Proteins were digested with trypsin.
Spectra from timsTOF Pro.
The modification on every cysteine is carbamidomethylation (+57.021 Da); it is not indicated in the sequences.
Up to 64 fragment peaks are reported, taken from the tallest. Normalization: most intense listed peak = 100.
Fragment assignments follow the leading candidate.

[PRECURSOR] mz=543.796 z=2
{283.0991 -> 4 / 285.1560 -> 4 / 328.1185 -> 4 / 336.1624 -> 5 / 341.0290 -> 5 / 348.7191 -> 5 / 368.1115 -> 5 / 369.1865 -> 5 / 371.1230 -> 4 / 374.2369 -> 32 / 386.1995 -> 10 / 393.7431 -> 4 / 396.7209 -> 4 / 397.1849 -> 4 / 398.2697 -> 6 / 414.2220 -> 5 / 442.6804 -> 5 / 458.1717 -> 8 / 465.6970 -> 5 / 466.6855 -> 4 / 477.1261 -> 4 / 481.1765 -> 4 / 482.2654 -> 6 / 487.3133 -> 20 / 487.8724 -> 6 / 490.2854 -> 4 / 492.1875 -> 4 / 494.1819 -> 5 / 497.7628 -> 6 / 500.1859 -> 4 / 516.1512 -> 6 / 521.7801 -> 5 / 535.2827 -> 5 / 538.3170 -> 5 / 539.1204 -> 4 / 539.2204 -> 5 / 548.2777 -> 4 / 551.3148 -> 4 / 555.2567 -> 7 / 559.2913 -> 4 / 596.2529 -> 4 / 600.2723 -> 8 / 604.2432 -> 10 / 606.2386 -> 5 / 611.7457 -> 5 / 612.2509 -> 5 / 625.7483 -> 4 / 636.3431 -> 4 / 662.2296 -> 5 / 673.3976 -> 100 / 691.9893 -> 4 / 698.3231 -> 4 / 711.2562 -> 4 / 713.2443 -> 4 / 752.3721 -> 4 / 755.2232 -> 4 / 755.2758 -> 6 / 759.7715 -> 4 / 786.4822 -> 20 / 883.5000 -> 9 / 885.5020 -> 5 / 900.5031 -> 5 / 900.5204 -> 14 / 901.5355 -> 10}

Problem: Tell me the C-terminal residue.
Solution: Lysine (K)

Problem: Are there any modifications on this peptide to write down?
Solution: No, nothing to report.

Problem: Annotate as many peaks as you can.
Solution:
283.0991 b3-H2O+
374.2369 y4+
393.7431 y7++
535.2827 parent-NH3++
600.2723 b5+
673.3976 y6+
752.3721 b7-H2O+
786.4822 y7+
883.5000 y8-NH3+
900.5204 y8+

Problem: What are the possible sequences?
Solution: GENIWLGGIK (99%)

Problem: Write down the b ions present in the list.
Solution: b5.

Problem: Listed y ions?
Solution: y4, y6, y7 and y8.

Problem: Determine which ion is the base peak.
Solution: The ion at m/z 673.3976 is y6+, corresponding to the last 6 residues (WLGGIK), charge 1+.

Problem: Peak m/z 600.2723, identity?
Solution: The peak at m/z 600.2723 is b5+: the first 5 residues (GENIW), charge 1+.